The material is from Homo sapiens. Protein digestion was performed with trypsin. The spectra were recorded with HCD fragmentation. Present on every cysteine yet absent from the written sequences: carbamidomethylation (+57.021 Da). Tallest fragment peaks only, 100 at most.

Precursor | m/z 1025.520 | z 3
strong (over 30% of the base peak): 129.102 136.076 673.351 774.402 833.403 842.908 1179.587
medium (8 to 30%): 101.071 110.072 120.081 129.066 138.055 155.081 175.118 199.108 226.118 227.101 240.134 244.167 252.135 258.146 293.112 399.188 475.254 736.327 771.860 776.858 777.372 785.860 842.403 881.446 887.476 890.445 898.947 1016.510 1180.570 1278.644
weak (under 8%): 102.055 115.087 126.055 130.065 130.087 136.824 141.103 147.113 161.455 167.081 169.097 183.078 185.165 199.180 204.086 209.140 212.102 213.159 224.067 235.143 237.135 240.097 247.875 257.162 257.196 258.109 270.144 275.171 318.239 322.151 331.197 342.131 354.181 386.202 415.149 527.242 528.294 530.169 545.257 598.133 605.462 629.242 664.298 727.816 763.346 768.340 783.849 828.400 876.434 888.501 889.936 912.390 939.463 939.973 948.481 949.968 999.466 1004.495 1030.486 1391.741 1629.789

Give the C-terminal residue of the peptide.
Residue: lysine (K).

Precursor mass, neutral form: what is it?
Taking the proton mass 1.00728 off the m/z and then multiplying by 3 gives 3073.538 Da.

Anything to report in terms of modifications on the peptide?
Negative.

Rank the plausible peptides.
EKKKPEDSPSDDDVLIVYELTPTAEQK
Estimated confidence: 0.99

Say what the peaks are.
- y1, 147.113
- y2, 275.171
- y4, 475.254
- y6, 673.351
- y7, 774.402
- y8, 887.476
- y9, 1016.510
- y10, 1179.587
- y11, 1278.644
- y12, 1391.741
- b2, 258.146
- b13²⁺, 736.327
- b14²⁺, 785.860
- b15²⁺, 842.403
- b16²⁺, 898.947
- b17²⁺, 948.481
- y1-H2O, 129.102
- y1-NH3, 130.087
- y2-H2O, 257.162
- y3-H2O, 386.202
- b2-H2O, 240.134
- b13-NH3²⁺, 727.816
- b14-H2O²⁺, 776.858
- b15-H2O²⁺, 833.403
- b16-H2O²⁺, 889.936
- b16-NH3²⁺, 890.445
- b17-H2O²⁺, 939.463
- b17-NH3²⁺, 939.973
- a1, 102.055
- int(VL-CO), 185.165
- int(TP), 199.108
- int(VL), 213.159
- int(PE), 227.101
- int(EQ-H2O), 240.097
- int(PTA-H2O), 252.135
- int(KK), 257.196
- int(EQ), 258.109
- int(PTA), 270.144
- int(YE), 293.112
- int(PED), 342.131
- int(PTAE), 399.188
- int(PTAEQ), 527.242
- int(PSDDD), 530.169
- int(PSDDDV), 629.242
- imm(Q), 101.071
- imm(Y), 136.076
- b15²⁺+i, 842.908

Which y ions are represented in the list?
y1, y2, y4, y6, y7, y8, y9, y10, y11 and y12.

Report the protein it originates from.
E3 SUMO-protein ligase RanBP2 (RANBP2, P49792), residues 2619 to 2645.